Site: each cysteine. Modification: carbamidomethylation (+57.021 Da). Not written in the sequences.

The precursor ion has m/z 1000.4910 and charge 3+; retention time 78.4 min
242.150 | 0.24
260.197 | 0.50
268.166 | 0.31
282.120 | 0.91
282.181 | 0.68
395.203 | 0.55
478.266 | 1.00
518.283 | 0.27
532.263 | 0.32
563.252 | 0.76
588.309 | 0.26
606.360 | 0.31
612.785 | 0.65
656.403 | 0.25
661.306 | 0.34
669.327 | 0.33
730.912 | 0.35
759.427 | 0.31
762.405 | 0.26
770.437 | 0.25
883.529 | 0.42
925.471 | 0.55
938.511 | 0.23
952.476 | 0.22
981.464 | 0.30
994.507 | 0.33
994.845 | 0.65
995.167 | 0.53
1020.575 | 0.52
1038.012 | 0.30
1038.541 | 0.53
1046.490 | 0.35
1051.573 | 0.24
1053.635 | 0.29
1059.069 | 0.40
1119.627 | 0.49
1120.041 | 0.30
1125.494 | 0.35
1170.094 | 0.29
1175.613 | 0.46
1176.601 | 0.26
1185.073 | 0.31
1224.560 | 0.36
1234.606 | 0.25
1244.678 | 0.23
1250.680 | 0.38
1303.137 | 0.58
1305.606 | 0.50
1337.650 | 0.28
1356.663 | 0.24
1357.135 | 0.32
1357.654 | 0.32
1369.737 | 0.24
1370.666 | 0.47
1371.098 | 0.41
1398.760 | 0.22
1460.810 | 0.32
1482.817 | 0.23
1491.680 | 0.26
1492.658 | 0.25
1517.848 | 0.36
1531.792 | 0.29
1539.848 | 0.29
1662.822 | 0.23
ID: SGHLHESVYDVLMNLEHLYMIEELK (99%)
Mods: none
Elemental formula: C134H207N33O41S2
Calculated monoisotopic mass: 2998.4569 Da
Share of listed intensity explained: 40%
Cleavages seen: 15 of 24
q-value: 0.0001
From protein: Uncharacterized protein (PSYICH_LOCUS1754, A0A9P0CJC7)
Organism: Psylliodes chrysocephalus
Observed mass: 2998.451 Da
Residues the ladder does not order: S1-G2, S7-D10, N14-E16, M20-I21, L24-K25
Fragment assignments: 260.197 (y2), 282.120 (b3), 395.203 (b4), 518.283 (y4), 532.263 (b5), 563.252 (b10^2), 588.309 (y9^2), 612.785 (b11^2), 661.306 (b6), 669.327 (b12^2), 762.405 (y6), 925.471 (y7), 952.476 (y23^3), 981.464 (b17^2), 1038.012 (b18^2), 1125.494 (b10), 1170.094 (y19^2), 1175.613 (y9), 1224.560 (b11), 1234.606 (y20^2), 1303.137 (y21^2), 1337.650 (b12), 1531.792 (y12), 1662.822 (y13)
Probably mixed in: KITDVVNIGIGGSDLGPLMVTEALKPFSK [z=3] - 478.266 (y4), 606.360 (y5), 656.403 (b6), 770.437 (b7), 883.529 (b8), 1020.575 (y9), 1053.635 (b10), 1250.680 (y11), 1369.737 (b14), 1460.810 (y13), 1482.817 (b15), 1517.848 (y14)

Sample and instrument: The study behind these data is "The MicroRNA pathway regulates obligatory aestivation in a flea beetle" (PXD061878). The biological source of the sample is Psylliodes chrysocephalus. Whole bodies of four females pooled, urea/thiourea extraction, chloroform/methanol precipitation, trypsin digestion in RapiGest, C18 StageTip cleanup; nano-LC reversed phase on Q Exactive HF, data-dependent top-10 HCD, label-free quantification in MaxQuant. Conditions of this sample: material: whole body, adult females (pool of 4). Peptides were produced with trypsin as the protease. MS2 fragmentation method: HCD.